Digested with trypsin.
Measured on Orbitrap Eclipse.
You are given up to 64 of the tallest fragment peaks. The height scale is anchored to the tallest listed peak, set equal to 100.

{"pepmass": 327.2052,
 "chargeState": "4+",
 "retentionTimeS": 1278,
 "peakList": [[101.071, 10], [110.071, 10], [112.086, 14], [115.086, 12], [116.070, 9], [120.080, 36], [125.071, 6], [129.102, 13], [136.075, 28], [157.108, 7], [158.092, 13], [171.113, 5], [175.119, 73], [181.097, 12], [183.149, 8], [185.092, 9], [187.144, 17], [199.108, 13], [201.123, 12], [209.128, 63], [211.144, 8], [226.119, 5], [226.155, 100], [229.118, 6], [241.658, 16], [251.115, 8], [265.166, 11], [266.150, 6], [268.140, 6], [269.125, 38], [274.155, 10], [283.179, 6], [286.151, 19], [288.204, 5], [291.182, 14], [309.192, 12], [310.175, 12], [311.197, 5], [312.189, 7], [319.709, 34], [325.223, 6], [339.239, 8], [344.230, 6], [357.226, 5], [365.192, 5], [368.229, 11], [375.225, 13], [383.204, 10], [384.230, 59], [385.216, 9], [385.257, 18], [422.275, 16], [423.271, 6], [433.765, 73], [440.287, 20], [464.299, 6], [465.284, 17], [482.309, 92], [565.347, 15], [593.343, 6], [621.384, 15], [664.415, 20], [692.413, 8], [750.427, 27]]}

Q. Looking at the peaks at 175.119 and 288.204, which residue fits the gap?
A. A difference of 113.085 is observed; it matches leucine or isoleucine (L/I), residue mass 113.084.

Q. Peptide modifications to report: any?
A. The answer is no.

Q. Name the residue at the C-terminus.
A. It is arginine (R).

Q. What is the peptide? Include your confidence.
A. KPTIVERPPIR
ID confidence: almost certain

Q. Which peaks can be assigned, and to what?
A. {"R-NH3 immonium": 112.086, "y1-H2O": 157.108, "y1-NH3": 158.092, "int. PT-CO": 171.113, "y1": 175.119, "int. PT-H2O": 181.097, "int. PI-CO": 183.149, "int. PT": 199.108, "int. VE-CO": 201.123, "b2-NH3": 209.128, "int. PI": 211.144, "b2": 226.155, "int. VE": 229.118, "y4^2": 241.658, "int. ER-H2O": 268.140, "int. ER": 286.151, "y2": 288.204, "b3-H2O": 309.192, "b3-NH3": 310.175, "y5-NH3^2": 311.197, "int. PTI": 312.189, "y5^2": 319.709, "int. ERP-H2O": 365.192, "y3-NH3": 368.229, "y6-H2O^2": 375.225, "int. ERP": 383.204, "y6^2": 384.230, "y3": 385.257, "b4-H2O": 422.275, "y7^2": 433.765, "b4": 440.287, "y4-H2O": 464.299, "y4-NH3": 465.284, "y4": 482.309, "y5-NH3": 621.384, "y6-NH3": 750.427}

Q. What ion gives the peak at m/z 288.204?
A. m/z 288.204 is y2: the last 2 residues (IR), charge 1+.